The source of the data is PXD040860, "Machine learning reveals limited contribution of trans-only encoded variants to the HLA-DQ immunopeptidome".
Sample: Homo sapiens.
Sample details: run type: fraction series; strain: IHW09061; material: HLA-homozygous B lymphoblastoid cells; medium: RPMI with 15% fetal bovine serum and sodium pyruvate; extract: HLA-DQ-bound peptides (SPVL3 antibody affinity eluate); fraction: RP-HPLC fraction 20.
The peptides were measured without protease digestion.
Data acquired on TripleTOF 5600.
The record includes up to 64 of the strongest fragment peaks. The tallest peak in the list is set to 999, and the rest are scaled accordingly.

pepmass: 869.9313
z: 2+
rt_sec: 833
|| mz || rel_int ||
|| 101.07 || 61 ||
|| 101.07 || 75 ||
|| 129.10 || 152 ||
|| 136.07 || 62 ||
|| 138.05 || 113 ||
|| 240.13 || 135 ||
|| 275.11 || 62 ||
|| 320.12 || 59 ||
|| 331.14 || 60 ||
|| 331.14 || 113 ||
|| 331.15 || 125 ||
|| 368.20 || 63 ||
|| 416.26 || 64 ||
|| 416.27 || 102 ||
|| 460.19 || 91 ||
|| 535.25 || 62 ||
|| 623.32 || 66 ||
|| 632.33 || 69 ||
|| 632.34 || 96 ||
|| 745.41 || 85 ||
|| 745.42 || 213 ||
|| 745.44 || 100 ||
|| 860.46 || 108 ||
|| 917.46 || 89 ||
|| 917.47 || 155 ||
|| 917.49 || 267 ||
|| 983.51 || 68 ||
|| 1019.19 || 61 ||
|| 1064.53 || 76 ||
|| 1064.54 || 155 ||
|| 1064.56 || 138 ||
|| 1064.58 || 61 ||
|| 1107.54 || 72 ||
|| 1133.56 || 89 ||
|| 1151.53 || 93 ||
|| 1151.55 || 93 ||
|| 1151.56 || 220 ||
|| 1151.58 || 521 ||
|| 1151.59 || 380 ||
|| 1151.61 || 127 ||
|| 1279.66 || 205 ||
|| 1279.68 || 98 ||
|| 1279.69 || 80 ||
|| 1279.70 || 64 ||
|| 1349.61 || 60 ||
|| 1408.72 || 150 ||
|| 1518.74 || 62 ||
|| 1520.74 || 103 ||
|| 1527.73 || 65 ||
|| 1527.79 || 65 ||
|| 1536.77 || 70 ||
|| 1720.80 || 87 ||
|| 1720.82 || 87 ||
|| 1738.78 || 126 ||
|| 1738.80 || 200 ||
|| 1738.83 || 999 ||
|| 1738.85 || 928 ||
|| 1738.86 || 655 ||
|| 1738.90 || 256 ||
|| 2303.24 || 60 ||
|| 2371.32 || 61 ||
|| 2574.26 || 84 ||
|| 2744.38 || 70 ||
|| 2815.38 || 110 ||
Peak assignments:
* 101.07 = Imm-Q
* 320.12 = int FGD
* 331.14 = b3
* 416.26 = y3
* 460.19 = b4
* 632.34 = y5
* 745.42 = y6
* 860.46 = y7
* 917.47 = y8
* 1064.54 = y9
* 1107.54 = b10
* 1133.56 = y10-H2O
* 1151.58 = y10
* 1279.66 = y11
* 1408.72 = y12
* 1518.74 = y13-H2O
* 1536.77 = y13
* 1738.85 = parent
Ranked matches:
* MAQEKSFGDISERLQ | 0.99
Formula: C73H119N21O26S | Calculated monoisotopic mass: 1737.8356 Da | Precursor error: +7.2 ppm | Explained intensity: 34% | Cleavages seen: 10 of 14 | From protein: Polypeptide N-acetylgalactosaminyltransferase 6 (GALNT6, Q8NCL4) | Location: 453-467 | Species: Homo sapiens | Neutral mass: 1737.848 Da | Order not shown by the fragments: M1-A2, S11-E12, R13-Q15